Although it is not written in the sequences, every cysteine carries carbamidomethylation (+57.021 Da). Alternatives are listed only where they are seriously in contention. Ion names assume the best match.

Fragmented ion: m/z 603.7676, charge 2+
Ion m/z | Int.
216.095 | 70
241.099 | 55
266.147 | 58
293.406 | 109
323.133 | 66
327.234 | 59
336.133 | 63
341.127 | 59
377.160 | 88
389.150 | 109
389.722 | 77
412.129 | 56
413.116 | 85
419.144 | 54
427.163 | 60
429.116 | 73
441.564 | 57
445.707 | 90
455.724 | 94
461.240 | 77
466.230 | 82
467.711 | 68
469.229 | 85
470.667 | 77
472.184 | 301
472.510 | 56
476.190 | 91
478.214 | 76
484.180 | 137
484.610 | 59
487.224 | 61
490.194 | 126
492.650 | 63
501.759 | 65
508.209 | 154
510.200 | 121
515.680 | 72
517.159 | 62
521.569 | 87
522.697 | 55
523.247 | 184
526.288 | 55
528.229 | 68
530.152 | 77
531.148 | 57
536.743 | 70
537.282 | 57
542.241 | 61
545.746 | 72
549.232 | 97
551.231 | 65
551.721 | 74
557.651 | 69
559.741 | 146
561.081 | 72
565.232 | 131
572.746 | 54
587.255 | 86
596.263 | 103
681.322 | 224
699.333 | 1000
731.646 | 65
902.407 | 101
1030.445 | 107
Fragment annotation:
* 699.333 = y8
* 508.209 = b5
* 902.407 = b9
* 1030.445 = b11
* 216.095 = y3-H2O
* 487.224 = y6-H2O
* 681.322 = y8-H2O
* 389.150 = b4-H2O
* 490.194 = b5-H2O
* 587.255 = b6-H2O
* 466.230 = int(PPAEA)
Candidates, best first:
  MSSTTPPAEAGSA: probable
PTMs: none
Molecular formula: C48H79N13O21S
Precursor mass error: -2.3 ppm
Matched intensity: 33%
Source protein: histidine kinase (phoR, A0A0H3C6G0)
Position in protein: 459-471
Species: Caulobacter vibrioides

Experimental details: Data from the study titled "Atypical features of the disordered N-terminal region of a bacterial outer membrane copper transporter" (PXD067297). Species of origin: Caulobacter vibrioides NA1000. Conditions of this sample: strain: NA1000; medium: PYE. Proteolytic enzyme: trypsin. Instrument | timsTOF Pro.